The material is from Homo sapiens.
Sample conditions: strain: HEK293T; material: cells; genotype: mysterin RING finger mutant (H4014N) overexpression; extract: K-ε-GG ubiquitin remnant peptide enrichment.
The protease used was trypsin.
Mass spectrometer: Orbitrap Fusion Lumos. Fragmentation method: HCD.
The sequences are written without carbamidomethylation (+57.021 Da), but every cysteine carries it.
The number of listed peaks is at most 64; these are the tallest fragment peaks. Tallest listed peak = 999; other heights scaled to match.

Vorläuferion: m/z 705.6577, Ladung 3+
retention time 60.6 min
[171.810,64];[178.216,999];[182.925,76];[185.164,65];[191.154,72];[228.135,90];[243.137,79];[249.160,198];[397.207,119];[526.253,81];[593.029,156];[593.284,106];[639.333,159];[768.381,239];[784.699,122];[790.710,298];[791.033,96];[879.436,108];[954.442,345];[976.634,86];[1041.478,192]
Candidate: LYK(+114.04)YDYNSGEELESYK
Reliability: 0.90
Modified residues: a diglycine remnant of ubiquitin on K3 | Theoretical neutral mass: 2113.9480 Da | Cleavages seen: 6 of 15 | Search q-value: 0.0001 | Taxon: Homo sapiens | Observed mass: 2113.951 Da | Order not fixed by the main ion series: L1-N7, G9-E10, S14-K16
Marked peaks: 397.207 (y3), 526.253 (y4), 639.333 (y5), 768.381 (y6), 954.442 (y8), 1041.478 (y9), 249.160 (a2)